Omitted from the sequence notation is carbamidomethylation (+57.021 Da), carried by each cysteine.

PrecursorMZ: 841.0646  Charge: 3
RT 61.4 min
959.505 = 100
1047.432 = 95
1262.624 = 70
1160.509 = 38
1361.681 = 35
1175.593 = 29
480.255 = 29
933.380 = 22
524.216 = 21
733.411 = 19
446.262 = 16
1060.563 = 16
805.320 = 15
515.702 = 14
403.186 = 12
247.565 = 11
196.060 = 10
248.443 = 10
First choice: KTDESDEQNIVSDTPETSVAEVK, fairly high
PTMs: none; Precursor error: +0.2 ppm; Intensity explained: 94%; Bonds covered: 10 of 22; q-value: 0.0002; Protein match: Inorganic pyrophosphatase (RvY_10996-1, A0A1D1VNK3); Protein positions: 305-327; Organism: Ramazzottius varieornatus
Annotated peaks:
* 403.186 = int(VSDT)
* 446.262 = y4
* 480.255 = y9(2+)
* 515.702 = b9-NH3(2+)
* 524.216 = b9(2+)
* 733.411 = y7
* 805.320 = b7
* 933.380 = b8
* 959.505 = y9
* 1047.432 = b9
* 1060.563 = y10
* 1160.509 = b10
* 1175.593 = y11
* 1262.624 = y12
* 1361.681 = y13

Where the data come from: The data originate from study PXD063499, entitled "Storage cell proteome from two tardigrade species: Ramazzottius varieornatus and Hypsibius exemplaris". Organisms in this study: Ramazzottius varieornatus and Hypsibius exemplaris. Sample conditions: material: storage cells; treatment: starved 48 h. The peptides come from proteins digested with trypsin. Instrument: Orbitrap Exploris 480, HCD.